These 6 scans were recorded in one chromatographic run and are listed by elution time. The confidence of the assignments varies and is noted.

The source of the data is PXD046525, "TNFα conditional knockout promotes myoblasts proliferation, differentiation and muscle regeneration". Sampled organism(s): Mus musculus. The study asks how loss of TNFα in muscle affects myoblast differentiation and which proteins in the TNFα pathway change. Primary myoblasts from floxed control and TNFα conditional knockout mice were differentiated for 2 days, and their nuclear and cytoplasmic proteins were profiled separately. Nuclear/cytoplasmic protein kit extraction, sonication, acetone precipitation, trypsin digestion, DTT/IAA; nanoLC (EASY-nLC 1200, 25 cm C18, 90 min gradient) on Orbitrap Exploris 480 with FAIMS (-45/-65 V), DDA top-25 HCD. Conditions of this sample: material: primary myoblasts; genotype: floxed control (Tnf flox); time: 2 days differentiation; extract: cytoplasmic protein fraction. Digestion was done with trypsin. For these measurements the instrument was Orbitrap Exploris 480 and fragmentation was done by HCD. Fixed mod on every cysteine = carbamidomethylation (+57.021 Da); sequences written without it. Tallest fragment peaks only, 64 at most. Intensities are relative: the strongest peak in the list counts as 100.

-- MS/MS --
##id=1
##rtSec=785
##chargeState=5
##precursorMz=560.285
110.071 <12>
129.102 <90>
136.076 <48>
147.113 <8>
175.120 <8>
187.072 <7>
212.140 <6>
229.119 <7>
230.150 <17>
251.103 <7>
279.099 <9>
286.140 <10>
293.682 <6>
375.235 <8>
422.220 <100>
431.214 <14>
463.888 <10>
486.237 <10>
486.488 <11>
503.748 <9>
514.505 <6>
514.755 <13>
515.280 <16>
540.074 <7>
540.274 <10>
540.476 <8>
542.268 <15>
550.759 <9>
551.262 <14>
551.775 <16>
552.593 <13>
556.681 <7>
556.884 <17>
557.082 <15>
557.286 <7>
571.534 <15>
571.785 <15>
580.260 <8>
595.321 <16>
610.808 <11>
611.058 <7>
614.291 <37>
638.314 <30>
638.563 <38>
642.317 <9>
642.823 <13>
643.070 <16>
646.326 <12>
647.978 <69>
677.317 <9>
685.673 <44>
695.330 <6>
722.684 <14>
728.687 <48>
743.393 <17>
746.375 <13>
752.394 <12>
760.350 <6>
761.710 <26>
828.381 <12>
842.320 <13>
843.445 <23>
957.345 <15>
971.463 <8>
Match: unassigned

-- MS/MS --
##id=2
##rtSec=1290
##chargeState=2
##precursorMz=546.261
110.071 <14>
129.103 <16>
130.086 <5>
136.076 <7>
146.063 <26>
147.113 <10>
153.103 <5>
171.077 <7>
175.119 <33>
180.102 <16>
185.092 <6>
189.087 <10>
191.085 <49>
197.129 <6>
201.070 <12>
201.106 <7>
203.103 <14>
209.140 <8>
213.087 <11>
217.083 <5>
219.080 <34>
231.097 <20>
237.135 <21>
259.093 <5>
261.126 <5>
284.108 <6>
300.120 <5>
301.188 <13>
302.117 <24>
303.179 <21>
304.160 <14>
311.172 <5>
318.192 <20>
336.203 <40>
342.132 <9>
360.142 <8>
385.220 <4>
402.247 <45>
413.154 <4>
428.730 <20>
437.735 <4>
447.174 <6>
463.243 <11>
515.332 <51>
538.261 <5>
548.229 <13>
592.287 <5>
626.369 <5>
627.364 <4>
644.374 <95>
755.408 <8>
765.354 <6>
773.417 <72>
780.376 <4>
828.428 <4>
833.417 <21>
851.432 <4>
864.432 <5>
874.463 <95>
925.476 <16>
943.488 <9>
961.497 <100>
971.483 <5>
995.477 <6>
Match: unknown
Seems to contain ions of: MSTEEIVQR, charge 2, m/z 546.77; its peaks: 175.12 is y1, 219.08 is b2, 303.18 is y2, 402.25 is y3, 515.33 is y4, 644.37 is y5, 773.42 is y6, 874.46 is y7, 961.50 is y8

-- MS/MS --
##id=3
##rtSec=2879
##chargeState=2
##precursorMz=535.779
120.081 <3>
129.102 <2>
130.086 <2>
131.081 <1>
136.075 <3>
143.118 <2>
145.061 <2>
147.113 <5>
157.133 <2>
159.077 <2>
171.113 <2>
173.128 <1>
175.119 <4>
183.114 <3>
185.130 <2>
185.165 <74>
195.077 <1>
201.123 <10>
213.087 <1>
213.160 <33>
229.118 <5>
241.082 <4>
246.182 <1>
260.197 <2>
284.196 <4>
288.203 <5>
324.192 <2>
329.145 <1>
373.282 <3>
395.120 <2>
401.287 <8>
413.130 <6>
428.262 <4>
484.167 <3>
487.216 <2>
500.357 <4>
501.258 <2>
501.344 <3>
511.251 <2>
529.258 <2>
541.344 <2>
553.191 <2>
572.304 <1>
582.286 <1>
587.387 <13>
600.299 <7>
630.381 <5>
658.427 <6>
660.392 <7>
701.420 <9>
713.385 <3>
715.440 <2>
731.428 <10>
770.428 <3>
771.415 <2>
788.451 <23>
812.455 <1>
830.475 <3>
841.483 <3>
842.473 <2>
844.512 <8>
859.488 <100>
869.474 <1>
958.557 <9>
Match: unidentified
Seems to contain ions of: LVASAEQLLK, charge 2, m/z 536.33; its peaks: 147.11 is y1, 213.16 is b2, 260.20 is y2, 284.20 is b3, 373.28 is y3, 630.38 is y5, 701.42 is y6, 788.45 is y7, 812.46 is b8, 859.49 is y8, 958.56 is y9

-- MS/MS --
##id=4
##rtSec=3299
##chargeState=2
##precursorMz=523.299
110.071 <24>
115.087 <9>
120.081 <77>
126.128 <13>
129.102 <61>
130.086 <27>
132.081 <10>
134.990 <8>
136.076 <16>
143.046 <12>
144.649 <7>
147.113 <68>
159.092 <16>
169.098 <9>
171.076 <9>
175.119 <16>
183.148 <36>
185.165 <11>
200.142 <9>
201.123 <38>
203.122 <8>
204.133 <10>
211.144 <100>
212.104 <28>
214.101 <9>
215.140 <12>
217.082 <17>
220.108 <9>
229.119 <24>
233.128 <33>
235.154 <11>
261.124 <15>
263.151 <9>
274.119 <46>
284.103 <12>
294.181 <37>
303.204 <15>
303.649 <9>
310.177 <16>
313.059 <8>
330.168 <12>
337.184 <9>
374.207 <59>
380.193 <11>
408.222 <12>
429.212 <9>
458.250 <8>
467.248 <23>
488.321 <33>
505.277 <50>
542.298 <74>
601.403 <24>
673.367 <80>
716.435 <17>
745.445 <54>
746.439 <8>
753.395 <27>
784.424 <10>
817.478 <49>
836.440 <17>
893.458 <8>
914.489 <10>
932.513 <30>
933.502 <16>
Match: LDTDISLIR
Reliability: high
Taxon: Mus musculus
Peak labels: 817.48 is y7, 201.12 is a2, 488.32 is y4, 932.51 is y8, 229.12 is b2, 601.40 is y5, 716.44 is y6, 175.12 is y1, 330.17 is b3, 914.49 is y8-18, 458.25 is y8-17^2+

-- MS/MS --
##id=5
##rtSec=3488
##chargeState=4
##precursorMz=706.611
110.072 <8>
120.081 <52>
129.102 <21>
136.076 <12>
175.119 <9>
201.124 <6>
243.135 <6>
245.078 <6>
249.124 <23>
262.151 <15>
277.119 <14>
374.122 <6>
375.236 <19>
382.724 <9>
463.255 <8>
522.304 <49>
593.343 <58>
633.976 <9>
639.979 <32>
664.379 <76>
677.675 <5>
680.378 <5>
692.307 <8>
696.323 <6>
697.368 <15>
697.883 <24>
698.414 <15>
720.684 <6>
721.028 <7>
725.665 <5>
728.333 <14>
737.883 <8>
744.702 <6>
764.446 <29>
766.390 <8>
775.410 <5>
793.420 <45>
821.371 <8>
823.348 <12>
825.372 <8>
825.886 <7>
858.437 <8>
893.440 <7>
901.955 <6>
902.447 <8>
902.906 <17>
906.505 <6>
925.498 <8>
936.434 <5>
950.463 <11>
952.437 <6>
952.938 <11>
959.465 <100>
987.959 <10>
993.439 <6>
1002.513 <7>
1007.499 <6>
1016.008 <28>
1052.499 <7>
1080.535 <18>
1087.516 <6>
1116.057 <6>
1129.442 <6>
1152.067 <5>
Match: not identified

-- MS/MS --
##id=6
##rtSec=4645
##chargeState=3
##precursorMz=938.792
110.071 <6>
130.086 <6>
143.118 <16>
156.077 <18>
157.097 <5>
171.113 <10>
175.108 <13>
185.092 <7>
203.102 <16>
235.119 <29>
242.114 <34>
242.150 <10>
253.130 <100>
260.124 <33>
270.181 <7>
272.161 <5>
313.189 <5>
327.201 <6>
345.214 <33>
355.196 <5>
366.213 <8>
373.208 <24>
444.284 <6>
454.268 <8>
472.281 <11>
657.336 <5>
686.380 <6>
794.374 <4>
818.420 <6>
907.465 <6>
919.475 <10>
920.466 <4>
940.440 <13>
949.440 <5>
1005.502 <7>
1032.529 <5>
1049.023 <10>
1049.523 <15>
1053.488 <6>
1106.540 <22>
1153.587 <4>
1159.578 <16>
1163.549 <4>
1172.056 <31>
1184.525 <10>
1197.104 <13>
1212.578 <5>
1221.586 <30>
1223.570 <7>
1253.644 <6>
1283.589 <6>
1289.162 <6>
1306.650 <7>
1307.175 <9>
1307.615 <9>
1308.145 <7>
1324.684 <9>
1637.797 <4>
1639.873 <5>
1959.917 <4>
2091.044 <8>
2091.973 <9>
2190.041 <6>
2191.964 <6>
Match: not identified